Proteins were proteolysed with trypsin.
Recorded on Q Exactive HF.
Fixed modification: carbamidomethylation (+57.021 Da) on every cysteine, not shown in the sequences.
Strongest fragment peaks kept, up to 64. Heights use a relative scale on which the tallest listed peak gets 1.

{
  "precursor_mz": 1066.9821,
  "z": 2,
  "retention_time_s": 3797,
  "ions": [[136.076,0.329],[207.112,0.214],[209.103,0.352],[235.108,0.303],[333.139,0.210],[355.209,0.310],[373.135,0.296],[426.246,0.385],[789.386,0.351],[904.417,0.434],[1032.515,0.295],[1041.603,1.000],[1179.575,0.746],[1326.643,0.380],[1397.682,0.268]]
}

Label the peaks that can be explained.
355.209 -> y3 +HAK, 426.246 -> y4 +A, 789.386 -> y7 +YAE, 904.417 -> y8 +D, 1032.515 -> y9 +K, 1179.575 -> y10 +F, 1326.643 -> y11 +F, 1397.682 -> y12 +A, 235.108 -> b2 +YA, 207.112 -> a2, 209.103 -> AH internal, 373.135 -> EDQ internal, 136.076 -> imm Y

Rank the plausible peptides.
YAEDQEAFFKDYAEAHAK (secure, 99%)

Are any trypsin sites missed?
The sequence shows 1: after K10.

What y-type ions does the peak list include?
y3, y4, y7, y8, y9, y10, y11 and y12.

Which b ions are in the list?
b2.